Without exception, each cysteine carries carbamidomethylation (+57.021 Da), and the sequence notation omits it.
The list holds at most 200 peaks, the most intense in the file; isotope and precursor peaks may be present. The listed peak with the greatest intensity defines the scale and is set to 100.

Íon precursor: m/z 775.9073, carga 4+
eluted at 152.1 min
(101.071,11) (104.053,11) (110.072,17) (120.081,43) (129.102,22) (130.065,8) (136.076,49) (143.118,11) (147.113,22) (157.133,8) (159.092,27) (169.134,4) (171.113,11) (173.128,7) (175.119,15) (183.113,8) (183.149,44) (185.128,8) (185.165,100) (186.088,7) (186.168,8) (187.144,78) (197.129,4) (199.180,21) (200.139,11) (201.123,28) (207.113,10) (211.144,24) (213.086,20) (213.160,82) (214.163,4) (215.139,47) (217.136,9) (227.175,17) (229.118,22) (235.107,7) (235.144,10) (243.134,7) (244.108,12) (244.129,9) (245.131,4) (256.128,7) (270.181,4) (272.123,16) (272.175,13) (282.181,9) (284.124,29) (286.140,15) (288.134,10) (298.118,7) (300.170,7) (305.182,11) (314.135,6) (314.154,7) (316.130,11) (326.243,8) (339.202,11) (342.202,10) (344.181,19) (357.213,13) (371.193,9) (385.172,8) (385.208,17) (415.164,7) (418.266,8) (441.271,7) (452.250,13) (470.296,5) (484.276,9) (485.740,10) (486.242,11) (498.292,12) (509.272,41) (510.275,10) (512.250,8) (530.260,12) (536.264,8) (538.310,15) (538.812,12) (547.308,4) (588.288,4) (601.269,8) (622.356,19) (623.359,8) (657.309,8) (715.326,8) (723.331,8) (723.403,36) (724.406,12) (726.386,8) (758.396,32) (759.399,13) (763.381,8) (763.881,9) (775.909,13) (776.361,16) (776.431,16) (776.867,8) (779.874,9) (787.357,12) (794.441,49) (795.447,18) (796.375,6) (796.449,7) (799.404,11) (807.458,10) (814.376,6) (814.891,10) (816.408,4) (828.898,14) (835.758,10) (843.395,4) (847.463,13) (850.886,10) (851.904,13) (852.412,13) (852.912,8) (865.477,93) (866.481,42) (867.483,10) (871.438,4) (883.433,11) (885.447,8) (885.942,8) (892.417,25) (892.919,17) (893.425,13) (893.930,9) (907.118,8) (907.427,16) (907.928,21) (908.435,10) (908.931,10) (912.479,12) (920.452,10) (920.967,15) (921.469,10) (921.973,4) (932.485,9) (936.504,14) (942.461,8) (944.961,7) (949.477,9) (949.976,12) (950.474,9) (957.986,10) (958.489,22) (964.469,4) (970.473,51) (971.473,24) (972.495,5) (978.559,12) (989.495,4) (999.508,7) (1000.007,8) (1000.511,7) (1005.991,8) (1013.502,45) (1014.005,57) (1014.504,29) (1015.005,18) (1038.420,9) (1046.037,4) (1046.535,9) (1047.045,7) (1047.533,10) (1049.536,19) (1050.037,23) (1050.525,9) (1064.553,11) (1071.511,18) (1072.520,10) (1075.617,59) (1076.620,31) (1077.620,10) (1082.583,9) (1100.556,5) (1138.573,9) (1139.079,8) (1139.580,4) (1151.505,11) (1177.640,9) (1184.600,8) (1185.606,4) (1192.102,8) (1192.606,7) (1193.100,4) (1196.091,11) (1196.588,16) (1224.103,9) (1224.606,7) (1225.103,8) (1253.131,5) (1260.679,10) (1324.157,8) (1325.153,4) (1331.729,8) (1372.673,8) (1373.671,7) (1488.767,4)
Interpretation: VLLDGVIDGQLDGAHMLAGQPLAATIGFGTK with a sodium ion in place of a proton (+21.982 Da); the site is not settled (fairly confident, 90%)
Identified fragments: imm(Q) at 101.071 | imm(M) at 104.053 | imm(H) at 110.072 | imm(F) at 120.081 | y1-H2O at 129.102 | y1 at 147.113 | a2 at 185.165 | a2 isotope at 186.168 | b2 at 213.160 | b2 isotope at 214.163 | int AAT at 244.129 | int GVI at 270.181 | int DGV at 272.123 | int PLA at 282.181 | int LDG at 286.140 | y3 at 305.182 | b3 at 326.243 | int QPL at 339.202 | int LLD at 342.202 | int LAAT at 357.213 | int LDGV at 385.208 | b4 at 441.271 | y4 at 452.250 | a5 at 470.296 | b5 at 498.292 | y5 at 509.272 | y5 isotope at 510.275 | y11^2+ at 538.310 | y11^2+ isotope at 538.812 | y6 at 622.356 | y6 isotope at 623.359 | y7 at 723.403 | y7 isotope at 724.406 | b15^2+ at 763.381 | b15^2+ isotope at 763.881 | parent^4+ at 775.909 | y8 at 794.441 | y8 isotope at 795.447 | y8 2nd isotope at 796.449 | b8-H2O at 807.458 | b16^2+ at 828.898 | y9-H2O at 847.463 | y9 at 865.477 | y9 isotope at 866.481 | y9 2nd isotope at 867.483 | b17^2+ at 885.447 | b17^2+ isotope at 885.942 | y19-NH3^2+ at 912.479 | b18^2+ at 920.967 | b18^2+ isotope at 921.469 | b18^2+ 2nd isotope at 921.973 | b19^2+ at 949.477 | b19^2+ isotope at 949.976 | b19^2+ 2nd isotope at 950.474 | y10 at 978.559 | y20^2+ at 989.495 | b20^2+ at 1013.502 | b20^2+ isotope at 1014.005 | b20^2+ 2nd isotope at 1014.504 | b20^2+ 3rd isotope at 1015.005 | y21^2+ at 1046.037 | y21^2+ isotope at 1046.535 | y21^2+ 2nd isotope at 1047.045 | y11 at 1075.617 | y11 isotope at 1076.620 | y11 2nd isotope at 1077.620 | y23^2+ at 1138.573 | y23^2+ isotope at 1139.079 | y23^2+ 2nd isotope at 1139.580 | y24^2+ at 1196.091 | y24^2+ isotope at 1196.588 | y14 at 1331.729

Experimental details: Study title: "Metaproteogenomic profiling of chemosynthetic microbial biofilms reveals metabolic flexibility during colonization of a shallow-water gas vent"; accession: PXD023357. Proteins were subjected to digestion with trypsin.